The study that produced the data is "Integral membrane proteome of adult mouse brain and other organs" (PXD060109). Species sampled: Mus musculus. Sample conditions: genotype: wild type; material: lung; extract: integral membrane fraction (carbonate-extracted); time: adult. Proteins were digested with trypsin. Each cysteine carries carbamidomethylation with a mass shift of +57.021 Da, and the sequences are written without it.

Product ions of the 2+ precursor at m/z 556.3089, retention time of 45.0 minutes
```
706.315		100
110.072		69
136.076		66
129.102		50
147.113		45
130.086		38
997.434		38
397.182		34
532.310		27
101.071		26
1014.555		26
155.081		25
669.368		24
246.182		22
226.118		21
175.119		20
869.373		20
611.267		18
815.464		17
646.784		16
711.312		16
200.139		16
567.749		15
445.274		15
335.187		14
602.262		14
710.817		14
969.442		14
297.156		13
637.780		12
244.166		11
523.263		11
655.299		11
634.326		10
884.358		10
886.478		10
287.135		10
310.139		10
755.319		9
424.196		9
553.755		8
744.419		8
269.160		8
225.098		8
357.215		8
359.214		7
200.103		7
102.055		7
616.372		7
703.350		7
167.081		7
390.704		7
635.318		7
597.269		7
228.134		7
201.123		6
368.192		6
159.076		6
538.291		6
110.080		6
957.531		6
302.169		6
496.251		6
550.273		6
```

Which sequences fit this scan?
PGAAAQIQEVK
Match probability: 0.99

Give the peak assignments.
101.07 = Imm-Q, 102.06 = Imm-E, 129.10 = y1-H2O, 130.09 = y1-NH3, 147.11 = y1, 155.08 = b2, 200.10 = int. GAA, 226.12 = b3, 246.18 = y2, 269.16 = a4, 297.16 = b4, 357.22 = y3-H2O, 368.19 = b5, 496.25 = b6, 616.37 = y5, 744.42 = y6, 815.46 = y7, 957.53 = y9, 1014.56 = y10